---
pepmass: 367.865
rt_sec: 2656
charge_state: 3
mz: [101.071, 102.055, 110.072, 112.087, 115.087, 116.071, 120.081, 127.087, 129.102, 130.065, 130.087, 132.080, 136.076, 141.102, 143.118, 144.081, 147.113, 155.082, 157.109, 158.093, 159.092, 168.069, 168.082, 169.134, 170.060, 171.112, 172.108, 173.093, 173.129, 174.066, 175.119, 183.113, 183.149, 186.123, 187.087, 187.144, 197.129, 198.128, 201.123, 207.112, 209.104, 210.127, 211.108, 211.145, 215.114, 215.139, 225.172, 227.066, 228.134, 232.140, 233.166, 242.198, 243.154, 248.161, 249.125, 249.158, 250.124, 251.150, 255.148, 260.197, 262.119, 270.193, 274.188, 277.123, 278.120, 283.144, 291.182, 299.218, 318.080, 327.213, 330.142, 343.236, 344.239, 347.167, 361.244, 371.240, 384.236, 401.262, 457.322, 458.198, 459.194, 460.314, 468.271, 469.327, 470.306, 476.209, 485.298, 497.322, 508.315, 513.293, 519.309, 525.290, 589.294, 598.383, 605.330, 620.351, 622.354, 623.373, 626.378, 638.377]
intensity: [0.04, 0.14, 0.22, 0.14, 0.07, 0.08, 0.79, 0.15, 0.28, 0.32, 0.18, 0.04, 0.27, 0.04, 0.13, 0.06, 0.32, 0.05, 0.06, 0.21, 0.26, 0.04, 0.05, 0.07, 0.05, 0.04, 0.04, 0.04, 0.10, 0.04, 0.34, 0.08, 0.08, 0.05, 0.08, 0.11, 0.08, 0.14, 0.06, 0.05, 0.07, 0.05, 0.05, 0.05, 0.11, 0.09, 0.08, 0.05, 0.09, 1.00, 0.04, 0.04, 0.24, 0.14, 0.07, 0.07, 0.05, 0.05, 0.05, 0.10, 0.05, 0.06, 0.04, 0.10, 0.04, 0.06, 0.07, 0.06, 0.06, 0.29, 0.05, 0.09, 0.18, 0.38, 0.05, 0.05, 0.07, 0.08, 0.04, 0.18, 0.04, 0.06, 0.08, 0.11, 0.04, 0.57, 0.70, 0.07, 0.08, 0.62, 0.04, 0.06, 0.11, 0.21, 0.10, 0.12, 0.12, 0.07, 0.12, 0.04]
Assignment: RLGWLEDGR
Certainty: 0.99
Molecular formula: C48H76N16O14; Theoretical neutral mass: 1100.5727 Da; Bond coverage: 7 of 8; Species: Homo sapiens; Order not fixed by the main ion series: R1-L2
Identified fragments:
imm. E 102.055
imm. R-NH3 112.087
b2-NH3^2 127.087
y1-H2O 157.109
y1-NH3 158.093
imm. W 159.092
y1 175.119
y2-NH3 215.114
y2 232.140
a2 242.198
b2 270.193
a3 299.218
b3 327.213
y3-NH3 330.142
y3 347.167
y4-H2O 458.198
y4 476.209
a4 485.298
b4 513.293
y5 589.294
a5 598.383
b5 626.378

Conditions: The analysed material came from Homo sapiens. Recorded for this sample: material: liver tissue; method: LC-MS/MS, Q Exactive HF. Protease for the digest: trypsin. Ion dissociation was performed by HCD.